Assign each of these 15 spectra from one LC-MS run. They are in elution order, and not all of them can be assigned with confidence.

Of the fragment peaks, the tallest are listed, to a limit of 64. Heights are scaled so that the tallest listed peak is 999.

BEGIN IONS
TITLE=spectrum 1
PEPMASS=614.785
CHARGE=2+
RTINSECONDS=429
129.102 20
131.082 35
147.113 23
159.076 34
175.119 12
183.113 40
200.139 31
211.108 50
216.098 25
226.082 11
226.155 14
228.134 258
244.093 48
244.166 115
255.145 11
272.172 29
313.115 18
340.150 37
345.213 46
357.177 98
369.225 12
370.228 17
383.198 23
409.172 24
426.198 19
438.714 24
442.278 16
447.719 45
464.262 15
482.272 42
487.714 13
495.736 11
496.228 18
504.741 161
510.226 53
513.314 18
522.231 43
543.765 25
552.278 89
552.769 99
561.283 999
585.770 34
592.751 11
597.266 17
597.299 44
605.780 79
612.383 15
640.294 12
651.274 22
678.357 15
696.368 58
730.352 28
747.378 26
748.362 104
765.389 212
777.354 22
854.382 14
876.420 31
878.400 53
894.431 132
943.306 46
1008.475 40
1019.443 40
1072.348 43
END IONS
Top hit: unidentified

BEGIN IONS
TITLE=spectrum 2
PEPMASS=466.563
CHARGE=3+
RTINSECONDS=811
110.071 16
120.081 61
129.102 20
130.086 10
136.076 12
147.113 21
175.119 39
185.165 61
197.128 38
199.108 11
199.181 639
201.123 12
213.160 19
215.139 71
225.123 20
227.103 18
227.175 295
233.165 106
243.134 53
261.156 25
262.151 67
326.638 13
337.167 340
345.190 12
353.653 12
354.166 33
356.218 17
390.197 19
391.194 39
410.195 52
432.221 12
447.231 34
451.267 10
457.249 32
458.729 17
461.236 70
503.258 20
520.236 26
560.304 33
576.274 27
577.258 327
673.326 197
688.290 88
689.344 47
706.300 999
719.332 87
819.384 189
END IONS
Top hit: LFEAEEQDLFR picked at isotope +1 0.35
Marked peaks: 120.081 is imm. F, 175.119 is y1+, 233.165 is a2+, 261.156 is b2+, 390.197 is b3+, 461.236 is b4+, 719.332 is b6+

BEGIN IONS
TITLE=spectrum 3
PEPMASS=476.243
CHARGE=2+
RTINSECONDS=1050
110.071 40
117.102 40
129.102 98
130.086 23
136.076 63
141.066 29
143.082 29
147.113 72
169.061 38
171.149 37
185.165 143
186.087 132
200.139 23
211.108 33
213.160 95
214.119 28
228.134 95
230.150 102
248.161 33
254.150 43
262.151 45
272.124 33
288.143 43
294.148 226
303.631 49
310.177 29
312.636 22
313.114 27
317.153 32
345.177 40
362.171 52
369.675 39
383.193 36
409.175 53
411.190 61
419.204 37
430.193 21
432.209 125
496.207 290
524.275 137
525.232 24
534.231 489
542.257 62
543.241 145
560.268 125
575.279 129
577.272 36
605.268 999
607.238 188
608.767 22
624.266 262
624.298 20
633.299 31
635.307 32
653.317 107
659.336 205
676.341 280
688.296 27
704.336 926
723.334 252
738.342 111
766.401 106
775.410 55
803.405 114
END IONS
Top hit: ANLEIM[Dioxidation]TK 0.90
Calculated monoisotopic mass: 950.4743 Da; Species: Homo sapiens
Marked peaks: 129.102 is y1-H2O+, 130.086 is y1-NH3+, 147.113 is y1+, 169.061 is b2-NH3+, 186.087 is b2+, 230.150 is y2-H2O+, 248.161 is y2+, 411.190 is y3+, 432.209 is y7-NH3++, 524.275 is y4+, 635.307 is y5-H2O+, 653.317 is y5+, 766.401 is y6+

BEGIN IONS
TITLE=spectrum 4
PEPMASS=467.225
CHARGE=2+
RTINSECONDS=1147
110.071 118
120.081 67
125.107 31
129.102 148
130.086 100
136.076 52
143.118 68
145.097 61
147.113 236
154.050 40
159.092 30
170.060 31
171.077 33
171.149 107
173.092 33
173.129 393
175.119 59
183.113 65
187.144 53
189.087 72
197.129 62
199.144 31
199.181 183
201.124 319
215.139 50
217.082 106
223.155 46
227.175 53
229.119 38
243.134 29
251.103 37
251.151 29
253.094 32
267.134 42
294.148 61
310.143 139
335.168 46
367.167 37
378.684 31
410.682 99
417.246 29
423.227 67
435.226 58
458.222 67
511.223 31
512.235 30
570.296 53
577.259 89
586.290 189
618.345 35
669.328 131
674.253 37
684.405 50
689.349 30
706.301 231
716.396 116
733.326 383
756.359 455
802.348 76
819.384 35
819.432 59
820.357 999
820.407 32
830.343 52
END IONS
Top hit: LSM[Oxidation]YLM[Dioxidation]K 0.90
Calculated monoisotopic mass: 932.4347 Da; Species: Homo sapiens
Marked peaks: 129.102 is y1-H2O+, 130.086 is y1-NH3+, 136.076 is imm. Y, 147.113 is y1+, 173.129 is a2+, 183.113 is b2-H2O+, 201.124 is b2+, 310.143 is y2+, 335.168 is y5-CH4SO++, 367.167 is y5++, 378.684 is y6-CH4SO++, 410.682 is y6++, 423.227 is y3+, 435.226 is precursor-CH4SO++, 458.222 is precursor-H2O++, 511.223 is b4+, 586.290 is y4+, 669.328 is y5-CH4SO+, 733.326 is y5+, 756.359 is y6-CH4SO+, 802.348 is y6-H2O+, 820.357 is y6+

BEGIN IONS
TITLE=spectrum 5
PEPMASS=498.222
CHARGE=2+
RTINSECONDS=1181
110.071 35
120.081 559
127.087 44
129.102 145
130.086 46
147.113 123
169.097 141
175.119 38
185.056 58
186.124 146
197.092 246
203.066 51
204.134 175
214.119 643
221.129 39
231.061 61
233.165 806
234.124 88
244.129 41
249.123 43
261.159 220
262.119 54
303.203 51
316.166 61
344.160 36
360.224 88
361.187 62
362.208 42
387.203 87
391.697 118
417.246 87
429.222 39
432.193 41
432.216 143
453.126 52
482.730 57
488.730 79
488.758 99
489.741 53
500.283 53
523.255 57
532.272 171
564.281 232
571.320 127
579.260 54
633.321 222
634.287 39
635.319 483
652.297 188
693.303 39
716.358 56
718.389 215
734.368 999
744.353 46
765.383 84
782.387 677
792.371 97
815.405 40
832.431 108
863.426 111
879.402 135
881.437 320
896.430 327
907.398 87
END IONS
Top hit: DDIENM[Dioxidation]VK 0.40
Marked peaks: 129.102 is y1-H2O+, 130.086 is y1-NH3+, 147.113 is y1+, 203.066 is a2+, 231.061 is b2+, 432.193 is y7-NH3++, 523.255 is y4+, 634.287 is y5-H2O+, 652.297 is y5+, 765.383 is y6+

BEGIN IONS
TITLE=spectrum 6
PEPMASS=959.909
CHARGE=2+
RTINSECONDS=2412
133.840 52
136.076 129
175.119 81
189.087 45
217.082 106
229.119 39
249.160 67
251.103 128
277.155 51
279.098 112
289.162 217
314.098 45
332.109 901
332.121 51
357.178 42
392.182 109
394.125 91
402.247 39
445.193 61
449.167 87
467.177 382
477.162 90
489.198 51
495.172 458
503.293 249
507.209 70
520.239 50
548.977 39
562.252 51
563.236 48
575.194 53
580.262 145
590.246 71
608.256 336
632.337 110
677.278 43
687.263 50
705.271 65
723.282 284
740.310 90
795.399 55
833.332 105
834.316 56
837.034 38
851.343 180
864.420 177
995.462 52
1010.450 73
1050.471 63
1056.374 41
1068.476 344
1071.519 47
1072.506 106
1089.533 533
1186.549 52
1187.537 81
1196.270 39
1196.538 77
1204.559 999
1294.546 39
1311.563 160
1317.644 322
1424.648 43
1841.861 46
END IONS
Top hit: TDDYLDQP[Oxidation]C[Carbamidomethyl]YETINR 0.90
Calculated monoisotopic mass: 1917.8051 Da; Species: Homo sapiens
Marked peaks: 136.076 is imm. Y, 175.119 is y1+, 189.087 is a2+, 217.082 is b2+, 229.119 is internal LD, 249.160 is internal YL-CO, 251.103 is internal DY-CO, 277.155 is internal YL, 279.098 is internal DY, 289.162 is y2+, 314.098 is b3-H2O+, 332.109 is b3+, 357.178 is internal LDQ, 392.182 is internal DYL, 394.125 is internal DDY, 402.247 is y3+, 467.177 is a4+, 477.162 is b4-H2O+, 495.172 is b4+, 503.293 is y4+, 507.209 is internal DDYL, 520.239 is internal YLDQ, 580.262 is a5+, 590.246 is b5-H2O+, 608.256 is b5+, 632.337 is y5+, 705.271 is b6-H2O+, 723.282 is b6+, 795.399 is y6+, 833.332 is b7-H2O+, 834.316 is b7-NH3+, 851.343 is b7+, 1050.471 is y8-H2O+, 1068.476 is y8+, 1196.538 is y9+, 1294.546 is y10-NH3+, 1311.563 is y10+, 1424.648 is y11+

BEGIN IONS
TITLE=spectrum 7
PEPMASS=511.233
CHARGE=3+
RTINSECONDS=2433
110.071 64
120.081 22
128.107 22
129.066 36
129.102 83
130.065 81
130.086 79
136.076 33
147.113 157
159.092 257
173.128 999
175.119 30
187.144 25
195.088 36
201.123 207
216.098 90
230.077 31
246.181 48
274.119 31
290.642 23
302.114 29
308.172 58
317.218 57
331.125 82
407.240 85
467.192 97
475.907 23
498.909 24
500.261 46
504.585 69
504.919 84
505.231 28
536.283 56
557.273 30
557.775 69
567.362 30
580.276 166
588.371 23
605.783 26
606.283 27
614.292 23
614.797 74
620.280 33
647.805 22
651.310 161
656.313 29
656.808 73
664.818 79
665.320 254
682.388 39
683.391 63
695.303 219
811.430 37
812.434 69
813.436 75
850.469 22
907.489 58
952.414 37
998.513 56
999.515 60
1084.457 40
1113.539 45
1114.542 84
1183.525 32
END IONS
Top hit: HGIVEDWDLM[Dioxidation]ER 0.90
Calculated monoisotopic mass: 1530.6773 Da; Species: Homo sapiens
Marked peaks: 110.071 is imm. H, 159.092 is imm. W, 175.119 is y1+, 195.088 is b2+, 290.642 is y4++, 308.172 is b3+, 407.240 is b4+, 467.192 is y3+, 505.231 is precursor-H2O+++, 536.283 is b5+, 580.276 is y4+, 651.310 is b6+, 695.303 is y5+, 952.414 is b8+

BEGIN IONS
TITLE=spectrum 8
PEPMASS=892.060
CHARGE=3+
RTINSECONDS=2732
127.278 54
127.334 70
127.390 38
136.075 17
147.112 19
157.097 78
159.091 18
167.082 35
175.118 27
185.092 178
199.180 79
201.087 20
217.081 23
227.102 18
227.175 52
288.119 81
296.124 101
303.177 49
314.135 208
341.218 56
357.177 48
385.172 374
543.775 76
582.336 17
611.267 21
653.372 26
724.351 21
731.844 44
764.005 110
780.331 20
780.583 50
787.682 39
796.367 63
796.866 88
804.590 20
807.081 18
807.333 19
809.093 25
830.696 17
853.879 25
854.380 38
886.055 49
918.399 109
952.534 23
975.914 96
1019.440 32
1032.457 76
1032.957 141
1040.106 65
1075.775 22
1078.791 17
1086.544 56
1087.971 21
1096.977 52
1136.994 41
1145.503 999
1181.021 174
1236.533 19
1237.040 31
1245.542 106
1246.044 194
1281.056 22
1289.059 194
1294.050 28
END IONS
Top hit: PSEAPELDEDEGFGDWSQRPEQR 0.99
Calculated monoisotopic mass: 2673.1579 Da; Species: Homo sapiens
Marked peaks: 157.097 is a2+, 159.091 is imm. W, 167.082 is b2-H2O+, 175.118 is y1+, 185.092 is b2+, 201.087 is internal EA, 217.081 is internal SE, 227.102 is internal PE, 288.119 is internal SEA, 296.124 is b3-H2O+, 303.177 is y2+, 314.135 is b3+, 357.177 is a4+, 385.172 is b4+, 543.775 is y8++, 611.267 is b6+, 724.351 is b7+, 731.844 is y12++, 787.682 is y20+++, 796.367 is y13++, 796.866 is y13++ iso1, 830.696 is y21+++, 853.879 is y14++, 854.380 is y14++ iso1, 886.055 is precursor-H2O+++, 918.399 is y15++, 975.914 is y16++, 1032.457 is y17++, 1032.957 is y17++ iso1, 1086.544 is y8+, 1087.971 is y18-H2O++, 1096.977 is y18++, 1136.994 is y19-NH3++, 1145.503 is y19++, 1181.021 is y20++, 1236.533 is y21-H2O++, 1237.040 is y21-NH3++, 1245.542 is y21++, 1246.044 is y21++ iso1, 1289.059 is y22++

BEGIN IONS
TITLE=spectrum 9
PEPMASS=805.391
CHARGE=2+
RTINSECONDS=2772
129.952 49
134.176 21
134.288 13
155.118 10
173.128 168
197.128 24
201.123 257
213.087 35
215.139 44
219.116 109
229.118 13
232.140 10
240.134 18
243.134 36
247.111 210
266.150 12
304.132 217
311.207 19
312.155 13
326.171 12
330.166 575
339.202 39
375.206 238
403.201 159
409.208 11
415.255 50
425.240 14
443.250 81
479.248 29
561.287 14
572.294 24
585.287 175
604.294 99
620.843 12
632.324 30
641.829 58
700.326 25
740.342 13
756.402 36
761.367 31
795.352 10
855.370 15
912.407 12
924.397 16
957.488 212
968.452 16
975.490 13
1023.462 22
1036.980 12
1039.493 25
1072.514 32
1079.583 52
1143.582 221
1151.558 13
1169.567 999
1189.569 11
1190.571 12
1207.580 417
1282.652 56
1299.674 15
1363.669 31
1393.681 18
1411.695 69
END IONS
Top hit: M[Oxidation]VGVPAALDM[Dioxidation]MLTGR 0.45 or M[Oxidation]VGVPAALDMM[Dioxidation]LTGR 0.45
Same sequence; the site is what is uncertain.
Species: Homo sapiens
Marked peaks for the leading candidate: 219.116 is a2+, 232.140 is y2+, 240.134 is b3-CH4SO+, 247.111 is b2+, 304.132 is b3+, 339.202 is b4-CH4SO+, 375.206 is a4+, 403.201 is b4+, 604.294 is y11++, 740.342 is y6+, 855.370 is y7+, 968.452 is y8+, 1039.493 is y9+, 1189.569 is y11-H2O+, 1190.571 is y11-H2O+ iso1, 1207.580 is y11+, 1363.669 is y13+

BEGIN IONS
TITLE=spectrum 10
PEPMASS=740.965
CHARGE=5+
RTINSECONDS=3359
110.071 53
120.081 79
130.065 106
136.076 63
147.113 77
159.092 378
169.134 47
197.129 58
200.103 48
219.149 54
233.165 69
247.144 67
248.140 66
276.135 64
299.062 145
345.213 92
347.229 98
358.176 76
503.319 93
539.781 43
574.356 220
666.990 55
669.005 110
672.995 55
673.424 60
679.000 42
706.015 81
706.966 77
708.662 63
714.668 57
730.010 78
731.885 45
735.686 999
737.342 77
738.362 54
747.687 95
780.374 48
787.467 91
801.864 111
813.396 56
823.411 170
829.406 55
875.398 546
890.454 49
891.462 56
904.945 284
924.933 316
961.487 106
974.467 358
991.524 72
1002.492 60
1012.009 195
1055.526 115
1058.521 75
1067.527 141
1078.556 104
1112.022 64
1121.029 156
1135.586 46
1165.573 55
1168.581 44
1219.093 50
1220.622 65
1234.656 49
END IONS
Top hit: none found

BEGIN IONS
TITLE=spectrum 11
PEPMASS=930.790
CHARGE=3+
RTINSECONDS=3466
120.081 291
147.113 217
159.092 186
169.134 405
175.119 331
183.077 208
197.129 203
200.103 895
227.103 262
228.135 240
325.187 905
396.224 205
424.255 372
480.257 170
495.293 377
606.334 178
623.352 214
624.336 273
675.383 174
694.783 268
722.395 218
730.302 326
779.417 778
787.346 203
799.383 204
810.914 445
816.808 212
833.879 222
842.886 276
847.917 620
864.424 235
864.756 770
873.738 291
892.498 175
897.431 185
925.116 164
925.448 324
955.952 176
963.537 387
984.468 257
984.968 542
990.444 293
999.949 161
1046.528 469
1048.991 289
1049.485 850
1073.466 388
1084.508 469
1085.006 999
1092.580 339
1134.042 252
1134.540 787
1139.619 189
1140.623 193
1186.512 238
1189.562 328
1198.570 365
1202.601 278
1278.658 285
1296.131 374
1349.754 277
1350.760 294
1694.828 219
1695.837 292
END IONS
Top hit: AQPVQVAEGSEPDGFWEALGGK[Carbamidomethyl]AAYR 0.75
Marked peaks: 120.081 is imm. F, 159.092 is imm. W, 175.119 is y1+, 183.077 is b2-NH3+, 200.103 is b2+, 228.135 is internal LGG, 325.187 is internal QPV, 396.224 is b4+, 424.255 is internal PVQV, 480.257 is y4+, 495.293 is internal PVQVA, 623.352 is b6+, 624.336 is internal PVQVAE, 722.395 is y6+, 779.417 is y7+, 847.917 is y15++, 864.424 is y24+++, 892.498 is y8+, 925.116 is precursor-NH3+++, 925.448 is precursor-NH3+++ iso1, 955.952 is y17++, 963.537 is y9+, 984.468 is y18++, 984.968 is y18++ iso1, 1048.991 is y19++, 1084.508 is y20++, 1085.006 is y20++ iso1, 1092.580 is y10+, 1134.042 is y21++, 1189.562 is y22-NH3++, 1278.658 is y11+, 1296.131 is y24++, 1694.828 is y15+, 1695.837 is y15+ iso1

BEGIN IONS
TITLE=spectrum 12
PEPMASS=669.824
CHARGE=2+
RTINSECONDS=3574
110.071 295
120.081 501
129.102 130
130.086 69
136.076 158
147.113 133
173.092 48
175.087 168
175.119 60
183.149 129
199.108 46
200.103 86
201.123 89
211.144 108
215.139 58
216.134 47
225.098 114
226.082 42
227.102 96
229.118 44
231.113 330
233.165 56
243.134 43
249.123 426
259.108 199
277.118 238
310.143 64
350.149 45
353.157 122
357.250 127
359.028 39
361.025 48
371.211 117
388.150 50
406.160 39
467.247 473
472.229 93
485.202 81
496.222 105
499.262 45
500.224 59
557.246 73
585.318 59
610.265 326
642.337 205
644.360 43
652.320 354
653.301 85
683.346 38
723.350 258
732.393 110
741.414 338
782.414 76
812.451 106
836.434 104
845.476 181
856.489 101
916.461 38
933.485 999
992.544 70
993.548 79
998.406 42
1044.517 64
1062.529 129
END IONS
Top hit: EFEPLLNWM[Dioxidation]K 0.90
Calculated monoisotopic mass: 1337.6326 Da; Species: Homo sapiens
Marked peaks: 120.081 is imm. F, 129.102 is y1-H2O+, 130.086 is y1-NH3+, 147.113 is y1+, 183.149 is internal PL-CO, 199.108 is internal EP-CO, 211.144 is internal PL, 227.102 is internal EP, 249.123 is a2+, 259.108 is b2-H2O+, 277.118 is b2+, 310.143 is y2+, 388.150 is b3-H2O+, 406.160 is b3+, 467.247 is y7++, 485.202 is b4-H2O+, 496.222 is y3+, 610.265 is y4+, 723.350 is y5+, 836.434 is y6+, 916.461 is y7-NH3+, 933.485 is y7+, 1044.517 is y8-H2O+, 1062.529 is y8+

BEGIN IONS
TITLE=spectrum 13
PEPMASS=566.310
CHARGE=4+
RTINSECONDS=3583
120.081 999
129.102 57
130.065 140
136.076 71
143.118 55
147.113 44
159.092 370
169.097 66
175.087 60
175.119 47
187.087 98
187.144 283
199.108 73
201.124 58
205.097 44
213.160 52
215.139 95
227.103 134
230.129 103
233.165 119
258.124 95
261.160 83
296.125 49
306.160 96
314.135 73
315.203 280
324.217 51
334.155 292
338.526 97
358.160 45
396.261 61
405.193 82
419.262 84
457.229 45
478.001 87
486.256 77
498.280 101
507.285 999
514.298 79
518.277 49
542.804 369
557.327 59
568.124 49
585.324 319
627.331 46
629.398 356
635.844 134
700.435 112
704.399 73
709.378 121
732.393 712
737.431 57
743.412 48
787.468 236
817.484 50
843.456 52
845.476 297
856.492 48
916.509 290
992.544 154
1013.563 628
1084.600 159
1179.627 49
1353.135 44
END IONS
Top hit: KEDLVFIFWAPESAPLK[Carbamidomethyl]SK 0.70
Marked peaks: 120.081 is imm. F, 129.102 is y1-H2O+, 147.113 is y1+, 159.092 is imm. W, 169.097 is internal AP, 187.087 is b3++, 199.108 is internal PE-CO, 213.160 is internal LV, 227.103 is internal PE, 230.129 is internal WA-CO, 233.165 is internal FI-CO, 258.124 is internal WA, 261.160 is internal FI, 296.125 is internal PES-H2O, 306.160 is internal FW-CO, 314.135 is internal PES, 315.203 is y5++, 334.155 is internal FW, 338.526 is y9+++, 358.160 is internal EDL, 396.261 is internal PLK[Carbamidomethyl], 405.193 is internal FWA, 419.262 is y3+, 457.229 is internal EDLV, 486.256 is b4+, 498.280 is y9-H2O++, 507.285 is y9++, 518.277 is internal IFWA, 542.804 is y10++, 557.327 is a5+, 585.324 is b5+, 627.331 is y11-NH3++, 629.398 is y5+, 635.844 is y11++, 700.435 is y6+, 704.399 is a6+, 709.378 is y12++, 732.393 is b6+, 787.468 is y7+, 817.484 is a7+, 845.476 is b7+, 916.509 is y8+, 992.544 is b8+, 1013.563 is y9+, 1084.600 is y10+

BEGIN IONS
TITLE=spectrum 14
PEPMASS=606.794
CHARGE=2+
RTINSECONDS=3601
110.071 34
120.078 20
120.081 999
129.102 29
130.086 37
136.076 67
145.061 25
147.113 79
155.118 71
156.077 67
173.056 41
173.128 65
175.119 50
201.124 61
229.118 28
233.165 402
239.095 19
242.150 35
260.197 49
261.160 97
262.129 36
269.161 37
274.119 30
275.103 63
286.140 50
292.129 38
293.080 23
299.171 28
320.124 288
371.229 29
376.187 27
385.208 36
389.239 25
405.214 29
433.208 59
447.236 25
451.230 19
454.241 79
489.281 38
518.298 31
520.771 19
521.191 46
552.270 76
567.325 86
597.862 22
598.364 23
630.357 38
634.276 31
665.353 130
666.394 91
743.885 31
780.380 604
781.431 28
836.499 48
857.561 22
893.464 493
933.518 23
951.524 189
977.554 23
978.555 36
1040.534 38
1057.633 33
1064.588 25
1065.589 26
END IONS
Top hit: DGFIDLM[Dioxidation]ELK 0.90
Calculated monoisotopic mass: 1211.5744 Da
Marked peaks: 120.081 is imm. F, 129.102 is y1-H2O+, 130.086 is y1-NH3+, 145.061 is a2+, 147.113 is y1+, 173.056 is b2+, 201.124 is internal ID-CO, 229.118 is internal ID, 233.165 is internal FI-CO, 260.197 is y2+, 261.160 is internal FI, 292.129 is a3+, 293.080 is internal M[Dioxidation]E, 320.124 is b3+, 371.229 is y3-H2O+, 376.187 is internal FID, 389.239 is y3+, 405.214 is a4+, 433.208 is b4+, 447.236 is y7++, 520.771 is y8++, 521.191 is internal DLM[Dioxidation]E, 552.270 is y4+, 665.353 is y5+, 780.380 is y6+, 893.464 is y7+, 1040.534 is y8+

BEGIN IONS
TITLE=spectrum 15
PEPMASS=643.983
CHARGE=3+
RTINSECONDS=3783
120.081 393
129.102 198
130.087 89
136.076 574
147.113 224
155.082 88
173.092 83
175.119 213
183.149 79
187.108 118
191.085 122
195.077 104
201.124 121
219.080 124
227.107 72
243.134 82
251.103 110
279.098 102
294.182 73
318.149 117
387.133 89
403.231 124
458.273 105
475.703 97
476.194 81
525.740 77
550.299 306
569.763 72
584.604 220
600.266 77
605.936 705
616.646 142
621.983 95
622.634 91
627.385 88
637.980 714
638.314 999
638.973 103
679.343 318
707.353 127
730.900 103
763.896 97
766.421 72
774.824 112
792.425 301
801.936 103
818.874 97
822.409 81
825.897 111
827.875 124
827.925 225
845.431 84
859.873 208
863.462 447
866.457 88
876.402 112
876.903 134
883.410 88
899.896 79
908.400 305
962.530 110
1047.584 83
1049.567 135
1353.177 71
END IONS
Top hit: QM[Oxidation]QLENVSVALEFLDR, carrying a sodium ion in place of a proton (+21.982 Da) at an undetermined site 0.90
Marked peaks: 120.081 is imm. F, 175.119 is y1+, 187.108 is internal VS, 243.134 is internal LE, 387.133 is b3-NH3+, 403.231 is y3+, 550.299 is y4+, 637.980 is precursor-H2O+++, 638.314 is precursor-NH3+++, 679.343 is y5+, 707.353 is y12++, 763.896 is y13++, 792.425 is y6+, 827.925 is y14++, 863.462 is y7+, 962.530 is y8+, 1049.567 is y9+

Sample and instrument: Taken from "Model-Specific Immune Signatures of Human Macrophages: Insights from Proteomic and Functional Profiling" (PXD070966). In terms of species, the sample is from Homo sapiens. The sample: material: PBMC-derived macrophages; treatment: untreated; time: 48 h; medium: RPMI-1640 with 5% human serum and M-CSF. Protease used: trypsin. The fragmentation method was HCD, and the measurements were made on Orbitrap Exploris 480.